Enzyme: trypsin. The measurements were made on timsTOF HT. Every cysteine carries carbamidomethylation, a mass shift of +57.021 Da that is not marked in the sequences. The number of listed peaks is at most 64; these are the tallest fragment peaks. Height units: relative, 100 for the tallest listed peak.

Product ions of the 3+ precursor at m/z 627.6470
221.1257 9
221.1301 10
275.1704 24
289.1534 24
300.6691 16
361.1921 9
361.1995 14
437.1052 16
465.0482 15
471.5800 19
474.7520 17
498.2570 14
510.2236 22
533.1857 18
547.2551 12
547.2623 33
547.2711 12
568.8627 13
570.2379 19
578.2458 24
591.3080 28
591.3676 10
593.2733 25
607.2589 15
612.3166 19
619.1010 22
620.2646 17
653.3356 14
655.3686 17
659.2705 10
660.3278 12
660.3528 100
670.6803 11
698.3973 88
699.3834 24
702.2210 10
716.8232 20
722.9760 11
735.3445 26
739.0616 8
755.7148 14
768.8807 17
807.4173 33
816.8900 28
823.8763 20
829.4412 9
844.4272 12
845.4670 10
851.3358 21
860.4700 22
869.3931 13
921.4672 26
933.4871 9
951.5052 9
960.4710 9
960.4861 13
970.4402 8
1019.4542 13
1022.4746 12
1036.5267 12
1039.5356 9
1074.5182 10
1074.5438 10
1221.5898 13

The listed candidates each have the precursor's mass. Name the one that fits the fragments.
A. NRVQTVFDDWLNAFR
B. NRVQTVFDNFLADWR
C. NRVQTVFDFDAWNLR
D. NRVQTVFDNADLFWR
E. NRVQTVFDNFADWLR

Option B.

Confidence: 99%
Peaks accounted for:
361.1995,y2
547.2623,y4
660.3528,y5
807.4173,y6
921.4672,y7
698.3973,b6
845.4670,b7
960.4861,b8
1074.5438,b9
1221.5898,b10
1019.4542,y8-NH3
510.2236,y8-NH3++